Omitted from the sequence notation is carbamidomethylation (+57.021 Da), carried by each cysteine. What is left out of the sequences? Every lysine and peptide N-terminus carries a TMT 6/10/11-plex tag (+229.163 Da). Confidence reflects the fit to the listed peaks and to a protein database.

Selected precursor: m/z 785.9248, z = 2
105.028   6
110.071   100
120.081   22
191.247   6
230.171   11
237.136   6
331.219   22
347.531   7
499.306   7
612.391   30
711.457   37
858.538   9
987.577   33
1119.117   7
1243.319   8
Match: TPALVFEHVNNT (99%)
Mods: only the fixed ones; Calculated mass: 1569.8354 Da; Error: -0.2 ppm; Matched intensity: 89%; Bonds covered: 6 of 11; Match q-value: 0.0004; Precursor neutral mass: 1569.835 Da
Marked peaks: 331.22 [b1]; 499.31 [b3]; 612.39 [b4]; 711.46 [b5]; 858.54 [b6]; 987.58 [b7]; 237.14 [int(HV)]; 110.07 [imm. H]; 120.08 [imm. F]; 230.17 [intact tag]

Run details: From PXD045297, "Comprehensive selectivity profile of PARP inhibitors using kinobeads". Biological source: Homo sapiens. The sample: material: lysate mix of HEK293, K-562, HepG2 cells and placenta; method: kinobeads pull-down, TMT labelled. The proteins had been digested by trypsin.